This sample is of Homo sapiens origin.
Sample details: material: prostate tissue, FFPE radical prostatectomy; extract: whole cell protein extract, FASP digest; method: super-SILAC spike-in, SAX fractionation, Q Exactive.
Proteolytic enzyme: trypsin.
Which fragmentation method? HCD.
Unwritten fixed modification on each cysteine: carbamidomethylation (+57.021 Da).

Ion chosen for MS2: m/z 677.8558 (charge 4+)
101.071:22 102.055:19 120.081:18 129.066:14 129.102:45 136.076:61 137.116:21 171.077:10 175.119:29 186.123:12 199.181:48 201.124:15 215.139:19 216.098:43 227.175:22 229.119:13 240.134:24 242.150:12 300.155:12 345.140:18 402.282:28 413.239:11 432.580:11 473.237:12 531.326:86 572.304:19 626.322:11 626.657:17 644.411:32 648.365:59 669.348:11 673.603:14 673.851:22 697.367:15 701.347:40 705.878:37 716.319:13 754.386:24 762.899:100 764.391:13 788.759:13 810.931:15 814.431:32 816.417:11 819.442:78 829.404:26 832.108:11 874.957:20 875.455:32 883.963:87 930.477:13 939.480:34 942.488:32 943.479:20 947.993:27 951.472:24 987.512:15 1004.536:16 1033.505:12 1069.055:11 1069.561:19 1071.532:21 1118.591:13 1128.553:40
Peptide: TNEKVELQELNDRFANYIEKVR - secure
Mods: none
Molecular formula: C118H190N34O39
Monoisotopic mass: 2707.3929 Da
Precursor error: +0.4 ppm
Cleavages seen: 16 of 21
Precursor neutral mass: 2707.394 Da
Order not fixed by the main ion series: T1-N2, R13-N16, K20-V21
Labelled peaks: y1 = 175.119, y3 = 402.282, y4 = 531.326, y5 = 644.411, y10 2+ = 648.365, y10 3+ = 432.580, y11 2+ = 705.878, y12 2+ = 762.899, y13 2+ = 819.442, y14 2+ = 883.963, y15 2+ = 947.993, y16 2+ = 1004.536, y17 2+ = 1069.055, y18 2+ = 1118.591, y19 3+ = 788.759, b2 = 216.098, b3 = 345.140, b4 = 473.237, b5 = 572.304, b6 = 701.347, b7 = 814.431, b8 = 942.488, b9 = 1071.532, b16 2+ = 951.472, y11-NH3 2+ = 697.367, y12-NH3 2+ = 754.386, y13-NH3 2+ = 810.931, y14-H2O 2+ = 874.957, y14-NH3 2+ = 875.455, y15-NH3 2+ = 939.480, precursor-NH3 4+ = 673.603, internal VE-CO = 201.124, internal VE = 229.119, internal LQ = 242.150, imm. Q = 101.071, imm. E = 102.055, imm. F = 120.081, imm. Y = 136.076, precursor-NH3 4+ isotope = 673.851, y17 2+ isotope = 1069.561